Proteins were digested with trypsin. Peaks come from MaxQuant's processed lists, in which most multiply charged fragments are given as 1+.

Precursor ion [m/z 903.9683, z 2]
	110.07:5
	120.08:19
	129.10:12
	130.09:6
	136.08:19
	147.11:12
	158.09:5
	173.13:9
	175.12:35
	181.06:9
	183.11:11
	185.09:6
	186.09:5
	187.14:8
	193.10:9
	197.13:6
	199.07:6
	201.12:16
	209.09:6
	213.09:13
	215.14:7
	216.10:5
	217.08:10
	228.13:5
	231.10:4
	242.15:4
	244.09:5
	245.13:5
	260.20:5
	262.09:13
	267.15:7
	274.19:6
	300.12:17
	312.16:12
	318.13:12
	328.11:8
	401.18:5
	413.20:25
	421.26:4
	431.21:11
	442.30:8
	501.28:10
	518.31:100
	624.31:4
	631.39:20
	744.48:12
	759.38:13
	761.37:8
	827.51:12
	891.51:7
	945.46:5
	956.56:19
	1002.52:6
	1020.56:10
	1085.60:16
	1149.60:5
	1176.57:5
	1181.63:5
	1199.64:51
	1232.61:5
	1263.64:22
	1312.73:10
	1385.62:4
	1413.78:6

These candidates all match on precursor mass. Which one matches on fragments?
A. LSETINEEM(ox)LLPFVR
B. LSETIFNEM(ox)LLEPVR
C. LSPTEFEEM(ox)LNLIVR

Answer: A

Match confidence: 0.99
Matched peaks: [(120.08, "Imm-F"), (158.09, "y1-NH3+"), (173.13, "a2+"), (175.12, "y1+"), (183.11, "b2-H2O+"), (187.14, "internal TI-CO"), (197.13, "internal TI-H2O"), (199.07, "internal SE-H2O"), (201.12, "b2+"), (213.09, "internal ET-H2O"), (215.14, "internal TI"), (216.10, "internal NE-CO"), (217.08, "internal SE"), (228.13, "internal IN"), (231.10, "internal ET"), (244.09, "internal NE"), (245.13, "internal PF"), (274.19, "y2+"), (300.12, "internal SET-H2O"), (312.16, "b3-H2O+"), (318.13, "internal SET"), (413.20, "b4-H2O+"), (421.26, "y3+"), (431.21, "b4+"), (501.28, "y4-NH3+"), (518.31, "y4+"), (631.39, "y5+"), (744.48, "y6+"), (827.51, "y7-CH4SO+"), (891.51, "y7+"), (956.56, "y8-CH4SO+"), (1020.56, "y8+"), (1085.60, "y9-CH4SO+"), (1149.60, "y9+"), (1199.64, "y10-CH4SO+"), (1263.64, "y10+"), (1312.73, "y11-CH4SO+"), (1413.78, "y12-CH4SO+")]